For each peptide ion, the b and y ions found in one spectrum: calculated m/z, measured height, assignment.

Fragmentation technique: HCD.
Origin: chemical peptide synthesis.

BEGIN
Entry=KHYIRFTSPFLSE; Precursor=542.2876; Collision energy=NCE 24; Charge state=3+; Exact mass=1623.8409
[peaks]
* 695.885,100 b11^2
* 235.092,89 y2
* 639.343,54 b10^2
* 148.060,45 y1
* 739.401,34 b12^2
* 348.177,4 y3
* 517.283,4 b8^2
* 565.809,4 b9^2
* 266.161,2 b2
END

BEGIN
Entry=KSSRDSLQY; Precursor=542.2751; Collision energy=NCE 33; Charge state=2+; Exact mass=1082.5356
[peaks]
* 451.738,100 b8^2
* 774.410,97 b7
* 955.448,94 y8
* 182.081,58 y1
* 902.469,47 b8
* 387.709,39 b7^2
* 868.416,25 y7
* 310.140,19 y2
* 574.294,14 b5
* 661.326,14 b6
* 625.283,11 y5
* 331.167,6 b6^2
* 216.134,3 b2
* 459.267,3 b4
END

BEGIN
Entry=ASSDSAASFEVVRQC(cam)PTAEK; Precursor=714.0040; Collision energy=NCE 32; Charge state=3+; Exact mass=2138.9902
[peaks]
* 811.404,100 y14^2
* 775.885,69 y13^2
* 890.438,67 y16^2
* 991.468,54 y18^2
* 846.922,51 y15^2
* 947.952,32 y17^2
* 159.076,31 b2
* 732.369,21 y12^2
* 545.293,18 y5
* 147.113,12 y1
* 347.193,10 y3
* 276.155,9 y2
* 361.135,9 b4
* 989.483,9 y8
* 658.835,8 y11^2
* 1034.984,8 y19^2
* 705.324,7 y6
* 594.314,6 y10^2
* 448.167,5 b5
* 1088.552,5 y9
* 1187.620,5 y10
* 519.205,4 b6
* 495.245,3 y8^2
* 833.382,3 y7
* 1316.663,3 y11
* 246.108,2 b3
* 448.240,1 y4
* 544.779,1 y9^2
* 1550.763,1 y13
END

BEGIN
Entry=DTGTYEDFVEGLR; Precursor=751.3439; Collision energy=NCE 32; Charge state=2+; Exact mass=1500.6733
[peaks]
* 964.473,100 y8
* 1127.537,86 y9
* 835.431,79 y7
* 720.404,58 y6
* 345.224,42 y3
* 474.267,35 y4
* 217.082,30 b2
* 573.336,29 y5
* 1285.606,29 y11
* 175.119,20 y1
* 375.151,20 b4
* 1228.584,13 y10
* 274.103,8 b3
* 288.203,3 y2
* 538.214,3 b5
* 667.257,3 b6
* 564.272,2 y9^2
END

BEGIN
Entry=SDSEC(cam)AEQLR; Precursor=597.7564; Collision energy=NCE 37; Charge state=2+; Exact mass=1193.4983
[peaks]
* 776.372,100 y6
* 616.341,76 y5
* 203.066,61 b2
* 545.304,44 y4
* 175.119,36 y1
* 416.262,36 y3
* 992.447,27 y8
* 905.415,21 y7
* 288.203,19 y2
* 290.098,16 b3
* 388.690,7 y6^2
* 419.141,3 b4
* 1107.474,1 y9
END

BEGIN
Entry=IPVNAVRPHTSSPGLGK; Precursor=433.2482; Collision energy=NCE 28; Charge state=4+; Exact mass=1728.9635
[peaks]
* 710.886,100 y14^2
* 539.634,63 y16^3
* 760.421,29 y15^2
* 471.293,19 y5
* 653.865,18 y13^2
* 204.134,13 y2
* 236.150,9 y5^2
* 618.346,9 y12^2
* 645.357,8 y7
* 436.246,7 y13^3
* 558.325,7 y6
* 374.240,6 y4
* 507.283,5 y15^3
* 707.383,5 b14^2
* 147.113,4 y1
* 317.218,3 y3
* 568.812,3 y11^2
* 746.404,3 y8
* 211.144,2 b2
* 474.260,2 y14^3
* 630.346,2 b12^2
* 980.516,2 y10
* 492.791,1 b9^2
END

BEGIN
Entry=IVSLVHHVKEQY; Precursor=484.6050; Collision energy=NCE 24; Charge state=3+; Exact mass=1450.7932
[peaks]
* 620.328,100 y10^2
* 669.862,25 y11^2
* 213.160,16 b2
* 470.735,4 y7^2
* 520.270,4 y8^2
* 576.812,3 y9^2
* 803.405,2 y6
* 182.081,1 y1
* 300.192,1 b3
* 310.140,1 y2
* 402.206,1 y6^2
* 567.277,1 y4
* 666.346,1 y5
END

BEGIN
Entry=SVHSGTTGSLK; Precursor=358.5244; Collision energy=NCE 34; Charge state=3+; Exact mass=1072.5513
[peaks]
* 147.113,100 y1
* 404.250,91 y4
* 324.167,42 b3
* 260.197,41 y2
* 505.298,38 y5
* 347.229,27 y3
* 187.108,17 b2
* 468.220,14 b5
* 411.199,11 b4
* 569.268,8 b6
* 750.399,6 y8
* 174.118,5 y3^2
* 464.230,4 b10^2
* 444.233,3 y9^2
* 606.346,2 y6
END

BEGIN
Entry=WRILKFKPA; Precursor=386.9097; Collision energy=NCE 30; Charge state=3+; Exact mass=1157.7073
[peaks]
* 187.108,100 y2
* 343.188,38 b2
* 456.272,33 b3
* 486.821,28 y8^2
* 569.356,27 b4
* 462.271,17 y4
* 590.366,15 y5
* 697.451,14 b5
* 315.203,13 y3
* 844.519,7 b6
* 422.763,6 b6^2
* 408.771,5 y7^2
* 816.534,5 y7
* 295.687,4 y5^2
* 231.639,3 y4^2
* 535.337,3 b8^2
* 228.640,2 b3^2
END

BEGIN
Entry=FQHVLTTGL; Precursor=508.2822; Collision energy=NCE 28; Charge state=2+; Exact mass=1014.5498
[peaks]
* 189.123,100 y2
* 132.102,72 y1
* 625.346,53 b5
* 512.262,48 b4
* 884.462,40 b8
* 413.193,31 b3
* 290.171,27 y3
* 726.393,24 b6
* 827.441,20 b7
* 391.219,11 y4
* 276.134,6 b2
* 740.430,5 y7
* 363.700,3 b6^2
END

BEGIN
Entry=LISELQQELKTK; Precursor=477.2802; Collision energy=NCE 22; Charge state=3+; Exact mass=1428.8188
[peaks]
* 602.333,100 y10^2
* 658.875,11 y11^2
* 227.175,9 b2
* 494.295,3 y8^2
* 558.817,2 y9^2
* 746.441,1 y6
END